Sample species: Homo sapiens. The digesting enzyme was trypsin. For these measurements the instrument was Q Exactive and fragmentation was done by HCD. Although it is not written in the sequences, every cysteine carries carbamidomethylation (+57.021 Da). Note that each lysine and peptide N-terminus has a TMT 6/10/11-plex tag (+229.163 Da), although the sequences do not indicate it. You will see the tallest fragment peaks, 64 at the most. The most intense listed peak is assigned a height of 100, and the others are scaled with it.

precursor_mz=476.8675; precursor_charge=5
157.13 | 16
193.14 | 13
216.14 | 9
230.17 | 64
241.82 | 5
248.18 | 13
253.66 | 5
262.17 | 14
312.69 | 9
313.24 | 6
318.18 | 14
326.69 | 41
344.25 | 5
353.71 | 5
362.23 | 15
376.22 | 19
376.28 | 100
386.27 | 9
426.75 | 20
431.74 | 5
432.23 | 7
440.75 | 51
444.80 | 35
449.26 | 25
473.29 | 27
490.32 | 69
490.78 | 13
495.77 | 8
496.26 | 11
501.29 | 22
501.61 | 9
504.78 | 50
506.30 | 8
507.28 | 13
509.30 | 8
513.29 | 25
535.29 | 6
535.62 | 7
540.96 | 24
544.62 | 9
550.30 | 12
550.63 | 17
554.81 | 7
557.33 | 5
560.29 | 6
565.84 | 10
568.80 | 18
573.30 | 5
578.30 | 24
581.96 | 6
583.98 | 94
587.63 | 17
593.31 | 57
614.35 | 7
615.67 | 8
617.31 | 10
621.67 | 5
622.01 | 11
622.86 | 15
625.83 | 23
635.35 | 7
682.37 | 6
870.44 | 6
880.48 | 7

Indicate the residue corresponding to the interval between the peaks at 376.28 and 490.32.
Taking the difference yields 114.04, in agreement with asparagine (N), residue mass 114.04.

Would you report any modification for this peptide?
The answer is no.

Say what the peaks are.
376.28 → y1
490.32 → y2
509.30 → y6²⁺
565.84 → y7²⁺
622.86 → y8²⁺
386.27 → b1
262.17 → b2²⁺
326.69 → b3²⁺
376.22 → b4²⁺
880.48 → b5
440.75 → b5²⁺
504.78 → b6²⁺
568.80 → b7²⁺
625.83 → b8²⁺
682.37 → b9²⁺
507.28 → b10³⁺
550.30 → b11³⁺
593.31 → b12³⁺
473.29 → y2-NH3
557.33 → y7-NH3²⁺
614.35 → y8-NH3²⁺
506.30 → b2-NH3
253.66 → b2-NH3²⁺
635.35 → b3-NH3
318.18 → b3-NH3²⁺
431.74 → b5-H2O²⁺
432.23 → b5-NH3²⁺
495.77 → b6-H2O²⁺
496.26 → b6-NH3²⁺
560.29 → b7-NH3²⁺
617.31 → b8-NH3²⁺
230.17 → whole tag
550.63 → b11³⁺ isotope

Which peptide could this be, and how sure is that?
RHEVEQQNIREELNK - 99%

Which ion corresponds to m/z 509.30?
You are looking at y6²⁺ at m/z 509.30, which corresponds to the last 6 residues (REELNK), charge 2+.

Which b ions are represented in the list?
b1, b2, b3, b4, b5, b6, b7, b8, b9, b10, b11 and b12.